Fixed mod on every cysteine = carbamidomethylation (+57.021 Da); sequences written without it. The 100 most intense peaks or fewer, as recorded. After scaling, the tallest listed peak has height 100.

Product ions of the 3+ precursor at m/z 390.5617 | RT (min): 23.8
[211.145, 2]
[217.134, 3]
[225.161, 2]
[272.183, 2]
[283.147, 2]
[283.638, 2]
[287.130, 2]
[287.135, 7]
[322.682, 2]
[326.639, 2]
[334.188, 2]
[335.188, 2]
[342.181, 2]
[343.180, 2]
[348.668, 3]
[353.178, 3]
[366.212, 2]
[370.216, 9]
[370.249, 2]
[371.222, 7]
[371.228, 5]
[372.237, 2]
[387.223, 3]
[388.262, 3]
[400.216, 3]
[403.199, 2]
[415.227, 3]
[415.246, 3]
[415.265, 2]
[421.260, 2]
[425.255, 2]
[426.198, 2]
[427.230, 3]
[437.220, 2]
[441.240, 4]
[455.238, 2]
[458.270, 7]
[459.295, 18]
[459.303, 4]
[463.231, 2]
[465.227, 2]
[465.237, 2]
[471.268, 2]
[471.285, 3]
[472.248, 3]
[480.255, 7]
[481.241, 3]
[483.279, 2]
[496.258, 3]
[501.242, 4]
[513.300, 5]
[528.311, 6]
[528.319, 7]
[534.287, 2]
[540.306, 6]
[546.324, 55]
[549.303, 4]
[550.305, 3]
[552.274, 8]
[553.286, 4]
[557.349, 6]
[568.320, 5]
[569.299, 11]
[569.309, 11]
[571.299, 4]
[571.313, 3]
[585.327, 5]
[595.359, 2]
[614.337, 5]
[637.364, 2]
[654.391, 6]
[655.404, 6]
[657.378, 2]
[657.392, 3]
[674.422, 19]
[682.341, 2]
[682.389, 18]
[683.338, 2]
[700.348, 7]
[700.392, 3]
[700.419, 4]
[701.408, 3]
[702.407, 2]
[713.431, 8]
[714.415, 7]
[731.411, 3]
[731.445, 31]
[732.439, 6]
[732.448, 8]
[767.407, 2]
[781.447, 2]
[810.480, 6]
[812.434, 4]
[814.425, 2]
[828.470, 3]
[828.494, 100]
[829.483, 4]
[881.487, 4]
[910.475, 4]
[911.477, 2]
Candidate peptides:
* PIMPGKSAQIK: confident
Molecular formula: C52H92N14O14S
Theoretical neutral mass: 1168.6638 Da
Bonds covered: 8 of 10
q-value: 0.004
Fragment matches:
388.262,y3
459.295,y4
546.324,y5
674.422,y6
731.445,y7
828.494,y8
211.145,b2
342.181,b3
496.258,b5
910.475,b9
371.228,y3-NH3
528.311,y5-H2O
657.392,y6-NH3
713.431,y7-H2O
714.415,y7-NH3
810.480,y8-H2O
471.268,y9-H2O 2+
287.135,int(SAQ)
415.227,int(KSAQ)
569.309,int(PGKSAQ)
732.448,y7 M+1
911.477,b9 M+1

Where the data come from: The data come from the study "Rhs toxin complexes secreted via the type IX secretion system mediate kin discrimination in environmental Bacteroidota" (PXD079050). Origin (species): Chryseobacterium nematophagum. The sample: material: culture supernatant (secreted proteins); time: overnight culture; extract: TCA precipitation. Proteins were cut into peptides with trypsin. Instrument for these spectra: timsTOF HT.